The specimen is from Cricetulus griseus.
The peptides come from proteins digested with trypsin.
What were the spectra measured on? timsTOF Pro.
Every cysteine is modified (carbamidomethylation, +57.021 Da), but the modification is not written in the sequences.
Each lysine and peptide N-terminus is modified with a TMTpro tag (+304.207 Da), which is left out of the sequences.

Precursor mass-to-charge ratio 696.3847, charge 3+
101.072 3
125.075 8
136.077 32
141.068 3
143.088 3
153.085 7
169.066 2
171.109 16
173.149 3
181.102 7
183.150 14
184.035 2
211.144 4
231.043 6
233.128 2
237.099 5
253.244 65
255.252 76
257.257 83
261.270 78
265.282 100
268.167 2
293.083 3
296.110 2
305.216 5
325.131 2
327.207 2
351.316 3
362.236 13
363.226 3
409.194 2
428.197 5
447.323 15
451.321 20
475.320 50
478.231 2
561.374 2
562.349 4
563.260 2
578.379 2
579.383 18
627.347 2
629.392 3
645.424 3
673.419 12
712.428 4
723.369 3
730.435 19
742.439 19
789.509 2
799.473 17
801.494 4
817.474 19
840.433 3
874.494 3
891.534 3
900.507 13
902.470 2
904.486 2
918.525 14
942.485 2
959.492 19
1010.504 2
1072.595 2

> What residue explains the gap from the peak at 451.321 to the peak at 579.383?
The match is glutamine (Q): gap 128.062, residue mass 128.059.

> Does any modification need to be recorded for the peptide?
No modification to report.

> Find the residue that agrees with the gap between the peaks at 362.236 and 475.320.
Observed difference: 113.084. Matching residue: leucine or isoleucine (L/I). Residue mass: 113.084.

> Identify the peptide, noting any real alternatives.
GLPTGSTPLGCYQK
Est. probability: 0.99
Other contenders: n/a

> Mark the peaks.
  101.072 imm. Q
  136.077 imm. Y
  268.167 internal PLG
  305.216 cleaved tag
  362.236 b1
  428.197 internal PLGC
  447.323 a2
  451.321 y1
  475.320 b2
  562.349 y2-NH3
  579.383 y2
  645.424 a4
  673.419 b4
  712.428 b5-H2O
  730.435 b5
  742.439 y3
  799.473 b6-H2O
  817.474 b6
  900.507 b7-H2O
  902.470 y4
  918.525 b7
  959.492 y5
  1072.595 y6

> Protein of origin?
Glucosamine-6-phosphate isomerase (Gnpda1, A0A8C2N460), residues 38 to 51.

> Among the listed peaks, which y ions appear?
y1, y2, y3, y4, y5 and y6.

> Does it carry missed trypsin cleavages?
Count: 0.

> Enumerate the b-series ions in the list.
b1, b2, b4, b5, b6 and b7.